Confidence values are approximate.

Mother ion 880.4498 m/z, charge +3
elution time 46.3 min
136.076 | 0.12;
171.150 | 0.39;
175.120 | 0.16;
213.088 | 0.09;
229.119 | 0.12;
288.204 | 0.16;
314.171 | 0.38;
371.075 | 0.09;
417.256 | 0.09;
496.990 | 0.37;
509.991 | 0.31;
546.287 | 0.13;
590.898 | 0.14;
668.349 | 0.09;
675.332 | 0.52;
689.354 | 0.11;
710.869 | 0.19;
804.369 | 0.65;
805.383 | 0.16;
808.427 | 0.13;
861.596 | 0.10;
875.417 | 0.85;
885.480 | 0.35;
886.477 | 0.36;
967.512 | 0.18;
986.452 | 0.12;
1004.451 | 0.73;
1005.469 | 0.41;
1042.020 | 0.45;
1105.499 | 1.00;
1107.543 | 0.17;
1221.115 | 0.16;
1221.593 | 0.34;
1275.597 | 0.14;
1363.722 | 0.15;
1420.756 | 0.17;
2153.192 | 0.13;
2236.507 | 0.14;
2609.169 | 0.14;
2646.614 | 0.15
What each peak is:
175.120 → y1 +R
288.204 → y2 +L
546.287 → y4 +EE
675.332 → y5 +E
804.369 → y6 +E
875.417 → y7 +A
1004.451 → y8 +E
1105.499 → y9 +T
1275.597 → y11 +GL
986.452 → y8-H2O
229.119 → internal VE
Possible peptides: {"PVDTGVAARTPAVEGLTEAEEEELR": "probable"}
Organism: Homo sapiens | Precursor neutral mass: 2638.328 Da

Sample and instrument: Species: Homo sapiens. Peptide fragmentation: HCD.